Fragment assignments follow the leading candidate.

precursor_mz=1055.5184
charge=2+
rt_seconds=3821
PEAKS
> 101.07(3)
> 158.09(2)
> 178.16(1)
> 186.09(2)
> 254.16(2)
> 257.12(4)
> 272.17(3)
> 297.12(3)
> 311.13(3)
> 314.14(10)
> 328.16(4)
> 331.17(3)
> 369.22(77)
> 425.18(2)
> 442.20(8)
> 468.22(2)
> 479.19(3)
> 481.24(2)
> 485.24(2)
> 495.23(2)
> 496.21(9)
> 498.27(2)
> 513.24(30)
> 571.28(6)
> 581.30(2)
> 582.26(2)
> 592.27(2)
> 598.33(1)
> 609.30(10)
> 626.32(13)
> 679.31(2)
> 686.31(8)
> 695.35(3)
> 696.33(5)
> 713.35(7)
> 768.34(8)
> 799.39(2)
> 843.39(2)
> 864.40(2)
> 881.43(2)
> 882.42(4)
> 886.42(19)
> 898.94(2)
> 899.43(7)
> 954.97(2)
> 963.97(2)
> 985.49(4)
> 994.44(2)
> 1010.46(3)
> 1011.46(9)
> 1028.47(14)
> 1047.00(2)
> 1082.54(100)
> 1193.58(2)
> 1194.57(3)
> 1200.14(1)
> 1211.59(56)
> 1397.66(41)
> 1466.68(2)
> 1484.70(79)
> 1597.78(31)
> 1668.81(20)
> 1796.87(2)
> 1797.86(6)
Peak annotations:
- y2 +RP, 272.17
- y3 +P, 369.22
- y5 +SD, 571.28
- y6 +D, 686.31
- y7 +L, 799.39
- y8 +S, 886.42
- y9 +V, 985.49
- y10 +P, 1082.54
- y11 +E, 1211.59
- y12 +W, 1397.66
- y13 +S, 1484.70
- y14 +L, 1597.78
- y15 +A, 1668.81
- y16 +Q, 1796.87
- y16^2+, 898.94
- b2 +NA, 186.09
- b3 +Q, 314.14
- b4 +Q, 442.20
- b5 +A, 513.24
- b6 +L, 626.32
- b7 +S, 713.35
- b8 +W, 899.43
- b9 +E, 1028.47
- y2-H2O, 254.16
- y11-H2O, 1193.58
- y13-H2O, 1466.68
- b3-NH3, 297.12
- b4-NH3, 425.18
- b5-H2O, 495.23
- b5-NH3, 496.21
- b6-NH3, 609.30
- b7-H2O, 695.35
- b7-NH3, 696.33
- b8-H2O, 881.43
- b9-H2O, 1010.46
- a2, 158.09
- a5, 485.24
- a6, 598.33
- precursor-NH3^2+, 1047.00
- int(QQ), 257.12
- int(AQQ), 328.16
- immonium Q, 101.07
- y11-H2O M+1, 1194.57
Top hit: NAQQALSWEPVSLDSDPRP, almost certain
Mods: none; Molecular formula: C91H140N26O32; Monoisotopic mass: 2109.0127 Da; Backbone bonds with an ion: 15 of 18; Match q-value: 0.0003; Protein match: Interferon gamma receptor 2 (IFNGR2, A0A3Q1MMH6); Location: 74-92; Taxon: Bos taurus; Order not shown by the fragments: N1-A2, S15-D16, R18-P19

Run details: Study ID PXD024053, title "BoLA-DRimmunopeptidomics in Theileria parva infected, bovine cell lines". Organism of origin: Bos taurus. Protease digestion: not performed.